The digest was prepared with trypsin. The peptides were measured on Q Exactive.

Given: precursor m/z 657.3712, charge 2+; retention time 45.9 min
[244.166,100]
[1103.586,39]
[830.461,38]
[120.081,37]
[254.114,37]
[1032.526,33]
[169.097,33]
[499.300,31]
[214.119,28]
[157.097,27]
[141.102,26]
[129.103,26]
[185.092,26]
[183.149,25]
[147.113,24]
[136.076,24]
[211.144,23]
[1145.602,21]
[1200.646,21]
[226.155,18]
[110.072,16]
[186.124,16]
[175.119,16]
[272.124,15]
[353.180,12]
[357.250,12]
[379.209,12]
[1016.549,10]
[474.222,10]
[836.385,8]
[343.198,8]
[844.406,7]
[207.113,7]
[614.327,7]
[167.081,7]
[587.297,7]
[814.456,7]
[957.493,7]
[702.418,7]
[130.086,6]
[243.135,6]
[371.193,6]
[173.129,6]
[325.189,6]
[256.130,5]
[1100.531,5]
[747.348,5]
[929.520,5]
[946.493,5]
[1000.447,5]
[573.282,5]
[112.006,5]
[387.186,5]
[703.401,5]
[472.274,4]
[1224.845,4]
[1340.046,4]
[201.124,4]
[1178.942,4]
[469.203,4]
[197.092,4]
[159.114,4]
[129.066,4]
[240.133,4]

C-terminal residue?
Lysine (K).

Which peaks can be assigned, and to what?
147.11 is y1 +K, 244.17 is y2 +P, 357.25 is y3 +I, 472.27 is y4 +D, 830.46 is y8, 929.52 is y9 +V, 1016.55 is y10 +S, 1103.59 is y11 +S, 1200.65 is y12 +P, 211.14 is b2 +IP, 957.49 is b10, 129.10 is y1-H2O, 130.09 is y1-NH3, 226.16 is y2-H2O, 183.15 is a2, 254.11 is internal PSS-H2O, 272.12 is internal PSS, 371.19 is internal PSSV, 387.19 is internal SLAD

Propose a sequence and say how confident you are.
IPSSVSSLADIPK
ID confidence: high